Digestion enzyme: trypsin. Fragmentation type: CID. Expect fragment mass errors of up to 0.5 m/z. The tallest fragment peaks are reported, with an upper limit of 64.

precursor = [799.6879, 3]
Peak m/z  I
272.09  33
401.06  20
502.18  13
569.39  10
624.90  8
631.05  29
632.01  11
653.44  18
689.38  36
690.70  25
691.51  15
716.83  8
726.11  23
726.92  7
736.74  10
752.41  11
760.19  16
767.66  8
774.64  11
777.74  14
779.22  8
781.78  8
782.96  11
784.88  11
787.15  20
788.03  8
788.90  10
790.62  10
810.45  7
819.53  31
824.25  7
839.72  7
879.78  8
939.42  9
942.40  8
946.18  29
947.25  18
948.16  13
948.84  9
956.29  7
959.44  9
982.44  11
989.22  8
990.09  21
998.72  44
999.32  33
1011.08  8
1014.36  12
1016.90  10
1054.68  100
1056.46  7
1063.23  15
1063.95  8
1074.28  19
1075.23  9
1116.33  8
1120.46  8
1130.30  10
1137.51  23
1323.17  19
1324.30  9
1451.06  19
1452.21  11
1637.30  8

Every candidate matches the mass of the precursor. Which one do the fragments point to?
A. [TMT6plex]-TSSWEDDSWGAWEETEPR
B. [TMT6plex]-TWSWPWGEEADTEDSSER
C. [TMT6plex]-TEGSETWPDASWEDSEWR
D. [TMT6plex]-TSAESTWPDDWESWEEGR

Result: A, [TMT6plex]-TSSWEDDSWGAWEETEPR. Matching b and y ions: 13 for A, 4 for B, 1 for C and 1 for D.

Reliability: almost certain, 99%
Explained peaks:
m/z 272.09: y2
m/z 401.06: y3
m/z 502.18: y4
m/z 631.05: y5 or y10^2
m/z 690.70: b10^2
m/z 726.11: b11^2
m/z 760.19: y6
m/z 810.45: b12-H2O^2
m/z 819.53: b12^2
m/z 939.42: b14-H2O^2
m/z 946.18: y7
m/z 947.25: y7 isotope
m/z 948.84: b14^2
m/z 990.09: y16^2 or b15-H2O^2
m/z 998.72: b15^2
m/z 1054.68: b16-H2O^2
m/z 1056.46: y9-H2O
m/z 1063.23: b16^2
m/z 1074.28: y9
m/z 1075.23: y9 isotope
m/z 1137.51: b8